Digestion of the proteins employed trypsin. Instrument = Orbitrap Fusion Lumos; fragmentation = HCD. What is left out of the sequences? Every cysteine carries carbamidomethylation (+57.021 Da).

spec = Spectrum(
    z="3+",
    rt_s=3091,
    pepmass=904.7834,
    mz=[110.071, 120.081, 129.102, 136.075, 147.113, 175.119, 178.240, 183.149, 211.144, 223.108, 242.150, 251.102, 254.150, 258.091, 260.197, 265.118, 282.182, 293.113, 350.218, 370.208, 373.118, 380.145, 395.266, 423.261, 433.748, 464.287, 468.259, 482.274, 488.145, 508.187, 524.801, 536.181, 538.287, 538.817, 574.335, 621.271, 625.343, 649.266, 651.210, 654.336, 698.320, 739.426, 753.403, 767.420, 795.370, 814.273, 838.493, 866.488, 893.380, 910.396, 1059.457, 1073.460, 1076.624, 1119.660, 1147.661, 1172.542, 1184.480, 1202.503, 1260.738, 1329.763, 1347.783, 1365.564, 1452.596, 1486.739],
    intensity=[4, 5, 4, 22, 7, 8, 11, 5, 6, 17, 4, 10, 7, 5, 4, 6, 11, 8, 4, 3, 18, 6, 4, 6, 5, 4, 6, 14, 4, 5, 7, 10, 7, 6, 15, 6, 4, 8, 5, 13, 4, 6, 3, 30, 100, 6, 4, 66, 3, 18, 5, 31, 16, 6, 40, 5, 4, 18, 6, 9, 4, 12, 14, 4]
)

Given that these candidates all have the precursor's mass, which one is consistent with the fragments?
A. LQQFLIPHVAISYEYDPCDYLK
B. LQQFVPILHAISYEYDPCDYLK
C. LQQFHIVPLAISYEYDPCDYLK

Chosen: C (LQQFHIVPLAISYEYDPCDYLK). How many b and y ions does each candidate match? 19 for A, 19 for B and 24 for C.

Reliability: near certain
Peak assignments: 147.113: y_1+; 260.197: y_2+; 423.261: y_3+; 538.287: y_4+; 698.320: y_5+; 795.370: y_6+; 910.396: y_7+; 1073.460: y_8+; 1202.503: y_9+; 1365.564: y_10+; 1452.596: y_11+; 242.150: b_2+; 370.208: b_3+; 654.336: b_5+; 767.420: b_6+; 866.488: b_7+; 433.748: b_7++; 482.274: b_8++; 1076.624: b_9+; 538.817: b_9++; 1147.661: b_10+; 574.335: b_10++; 1260.738: b_11+; 1347.783: b_12+; 129.102: y_1-H2O+; 1329.763: b_12-H2O+; 739.426: a_6+; 838.493: a_7+; 1119.660: a_10+; 183.149: internal PL-CO; 211.144: internal PL; 223.108: internal SY-CO; 251.102: internal SY; 258.091: internal PC; 265.118: internal YE-CO; 282.182: internal PLA; 293.113: internal YE; 350.218: internal HIV; 373.118: internal DPC; 380.145: internal SYE; 395.266: internal PLAI; 488.145: internal DPCD; 536.181: internal YDPC; 649.266: internal PCDYL; 110.071: imm H; 120.081: imm F; 136.075: imm Y